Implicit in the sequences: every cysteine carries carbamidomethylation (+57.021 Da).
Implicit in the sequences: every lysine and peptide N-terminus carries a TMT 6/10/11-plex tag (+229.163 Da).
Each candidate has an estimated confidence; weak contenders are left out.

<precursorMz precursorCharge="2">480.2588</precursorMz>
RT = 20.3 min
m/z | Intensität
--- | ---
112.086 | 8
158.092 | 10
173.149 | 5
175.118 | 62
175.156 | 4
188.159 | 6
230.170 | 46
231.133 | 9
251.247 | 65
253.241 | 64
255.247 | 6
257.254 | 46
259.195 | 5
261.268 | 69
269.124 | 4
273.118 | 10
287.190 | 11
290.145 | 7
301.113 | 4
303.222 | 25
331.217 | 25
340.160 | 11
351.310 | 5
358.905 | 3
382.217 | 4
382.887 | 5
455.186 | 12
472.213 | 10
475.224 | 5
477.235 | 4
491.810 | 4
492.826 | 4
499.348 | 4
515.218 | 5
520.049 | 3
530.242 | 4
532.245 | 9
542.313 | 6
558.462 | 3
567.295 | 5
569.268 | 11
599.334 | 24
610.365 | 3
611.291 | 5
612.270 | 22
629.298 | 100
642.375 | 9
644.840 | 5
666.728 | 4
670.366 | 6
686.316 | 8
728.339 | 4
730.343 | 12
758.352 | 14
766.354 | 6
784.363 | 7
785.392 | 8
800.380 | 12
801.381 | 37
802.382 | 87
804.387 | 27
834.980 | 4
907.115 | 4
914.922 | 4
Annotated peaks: 175.118 (y1 +R), 290.145 (y2 +D), 475.224 (y5 +GGA), 532.245 (y6 +G), 629.298 (y7 +P), 331.217 (b1 +T), 542.313 (b4 +PGG), 599.334 (b5 +G), 670.366 (b6 +A), 785.392 (b7 +D), 158.092 (y1-NH3), 273.118 (y2-NH3), 515.218 (y6-NH3), 611.291 (y7-H2O), 612.270 (y7-NH3), 303.222 (a1), 642.375 (a6), 269.124 (int(PGGG)), 301.113 (int(GGAD)), 340.160 (int(PGGGA)), 455.186 (int(PGGGAD)), 112.086 (immonium R-NH3), 230.170 (tag ion)
Call: TPGGGADR
Match confidence: 0.99
Lower-ranked matches: none
PTMs: only the fixed ones
Chemical formula: C36[13C]4H67N12[15N]O14
Calculated monoisotopic mass: 958.5035 Da
Cleavages seen: 7 of 7
Species: Mytilus galloprovincialis
Observed mass: 958.503 Da

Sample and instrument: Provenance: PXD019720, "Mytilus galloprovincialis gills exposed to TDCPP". The sample analysed here came from Mytilus galloprovincialis. Sample details: run type: fraction series; material: gills; mixed conditions: control, solvent control (acetone) and TDCPP 10 µg/L at 7 and 28 days; extract: high pH reversed-phase peptide fraction; fraction: fraction 2. Digest: trypsin. The measurements were made on LTQ Orbitrap Elite.